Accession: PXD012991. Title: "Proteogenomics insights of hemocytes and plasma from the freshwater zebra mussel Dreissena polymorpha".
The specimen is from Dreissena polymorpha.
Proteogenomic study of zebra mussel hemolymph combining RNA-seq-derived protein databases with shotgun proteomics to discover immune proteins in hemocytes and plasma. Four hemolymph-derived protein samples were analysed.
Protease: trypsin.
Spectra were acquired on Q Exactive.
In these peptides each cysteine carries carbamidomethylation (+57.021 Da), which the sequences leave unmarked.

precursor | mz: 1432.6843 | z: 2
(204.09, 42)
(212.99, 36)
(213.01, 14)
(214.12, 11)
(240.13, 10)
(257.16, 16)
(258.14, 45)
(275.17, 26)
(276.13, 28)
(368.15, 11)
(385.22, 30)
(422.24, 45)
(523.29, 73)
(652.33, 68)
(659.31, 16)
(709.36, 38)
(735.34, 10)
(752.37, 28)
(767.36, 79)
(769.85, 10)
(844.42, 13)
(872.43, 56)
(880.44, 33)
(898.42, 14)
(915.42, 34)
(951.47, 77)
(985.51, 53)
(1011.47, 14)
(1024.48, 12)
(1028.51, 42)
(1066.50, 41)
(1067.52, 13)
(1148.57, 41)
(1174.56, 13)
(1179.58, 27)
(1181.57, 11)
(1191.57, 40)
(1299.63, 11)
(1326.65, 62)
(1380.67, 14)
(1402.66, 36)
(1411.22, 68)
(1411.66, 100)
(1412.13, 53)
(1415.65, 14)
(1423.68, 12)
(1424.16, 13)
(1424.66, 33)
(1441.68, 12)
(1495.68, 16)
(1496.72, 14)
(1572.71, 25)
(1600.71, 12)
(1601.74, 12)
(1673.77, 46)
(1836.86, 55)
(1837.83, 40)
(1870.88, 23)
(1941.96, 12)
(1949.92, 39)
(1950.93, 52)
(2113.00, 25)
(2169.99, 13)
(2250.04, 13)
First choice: NVK[Carbamyl]TEHYLYTMDFLDAIDETFQK
Estimated confidence: 0.90
Modified residues: carbamylation on K3; Theoretical neutral mass: 2863.3375 Da; Error: +5.8 ppm; Cleavages seen: 19 of 22; Protein match: Isocitrate dehydrogenase [NADP] (DPMN_020982, A0A9D4NM55)
Annotation: 275.17 = y2, 422.24 = y3, 523.29 = y4, 652.33 = y5, 767.36 = y6, 880.44 = y7, 951.47 = y8, 1066.50 = y9, 1179.58 = y10, 1326.65 = y11, 1441.68 = y12, 1572.71 = y13, 1673.77 = y14, 1949.92 = y16, 2113.00 = y17, 2250.04 = y18, 214.12 = b2, 385.22 = b3, 752.37 = b6, 915.42 = b7, 1028.51 = b8, 1191.57 = b9, 1423.68 = b11, 769.85 = b12++, 257.16 = y2-H2O, 258.14 = y2-NH3, 1424.66 = y12-NH3, 735.34 = b6-NH3, 898.42 = b7-NH3, 1011.47 = b8-NH3, 1174.56 = b9-NH3, 1424.16 = prec-NH3++, 276.13 = int FQ, 368.15 = int TEH, 1950.93 = y16 isotope